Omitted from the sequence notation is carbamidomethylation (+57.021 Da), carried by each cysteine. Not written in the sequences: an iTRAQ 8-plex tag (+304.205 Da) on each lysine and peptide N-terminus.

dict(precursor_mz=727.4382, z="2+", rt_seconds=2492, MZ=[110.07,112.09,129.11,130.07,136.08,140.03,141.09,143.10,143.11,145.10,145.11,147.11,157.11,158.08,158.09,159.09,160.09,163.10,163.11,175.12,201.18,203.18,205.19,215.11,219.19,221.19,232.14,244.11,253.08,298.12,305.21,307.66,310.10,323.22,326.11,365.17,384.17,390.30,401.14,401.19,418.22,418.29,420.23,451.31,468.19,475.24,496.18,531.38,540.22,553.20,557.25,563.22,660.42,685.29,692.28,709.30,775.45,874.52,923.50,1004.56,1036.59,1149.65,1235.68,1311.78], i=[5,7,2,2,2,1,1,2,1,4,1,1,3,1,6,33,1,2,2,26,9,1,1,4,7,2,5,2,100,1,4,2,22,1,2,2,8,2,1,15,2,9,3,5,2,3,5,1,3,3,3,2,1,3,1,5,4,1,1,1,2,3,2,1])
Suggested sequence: ILEDVEK
Reliability: high
Mods: only the fixed ones | Precursor mass error: -2.1 ppm | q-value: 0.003 | Species: Penaeus vannamei | Order taken from the database: none
Peak identities:
451.31 → y1
923.50 → y5
1036.59 → y6
418.29 → b1
531.38 → b2
660.42 → b3
775.45 → b4
874.52 → b5
390.30 → a1
305.21 → cleaved tag

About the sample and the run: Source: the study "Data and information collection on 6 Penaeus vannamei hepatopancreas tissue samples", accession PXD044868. Taxonomy: Penaeus vannamei. Sample details: material: hepatopancreas; treatment: white spot syndrome virus infection; time: 12 h post infection. The digesting enzyme was trypsin. The instrument was Q Exactive HF.